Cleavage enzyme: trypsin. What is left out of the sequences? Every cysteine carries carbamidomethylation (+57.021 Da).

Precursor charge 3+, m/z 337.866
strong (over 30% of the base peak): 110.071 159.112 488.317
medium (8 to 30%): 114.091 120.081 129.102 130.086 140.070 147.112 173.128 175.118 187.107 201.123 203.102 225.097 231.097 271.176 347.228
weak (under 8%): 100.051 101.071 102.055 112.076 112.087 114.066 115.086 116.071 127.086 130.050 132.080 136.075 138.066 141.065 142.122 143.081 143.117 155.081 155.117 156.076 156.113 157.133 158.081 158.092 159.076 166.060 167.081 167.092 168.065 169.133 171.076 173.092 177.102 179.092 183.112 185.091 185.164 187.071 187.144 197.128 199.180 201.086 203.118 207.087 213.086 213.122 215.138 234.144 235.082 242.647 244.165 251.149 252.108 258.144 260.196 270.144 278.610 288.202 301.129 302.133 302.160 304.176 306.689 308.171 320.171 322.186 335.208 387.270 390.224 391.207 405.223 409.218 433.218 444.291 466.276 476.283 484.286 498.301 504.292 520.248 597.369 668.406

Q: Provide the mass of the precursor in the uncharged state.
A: In daltons, 1010.576, from (m/z − 1.00728) × 3.

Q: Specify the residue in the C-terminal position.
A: Lysine (K)

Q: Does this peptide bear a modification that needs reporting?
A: No reportable modification.

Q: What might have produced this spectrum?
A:
1. ITEALHSIK | 0.99

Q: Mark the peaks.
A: 102.055 imm(E) | 110.071 imm(H) | 129.102 y1-18 | 130.086 y1-17 | 147.112 y1 | 187.144 a2 | 197.128 b2-18 | 215.138 b2 | 242.647 y4^2+ | 260.196 y2 | 347.228 y3 | 390.224 y7-18^2+ | 466.276 y4-18 | 484.286 y4 | 597.369 y5 | 668.406 y6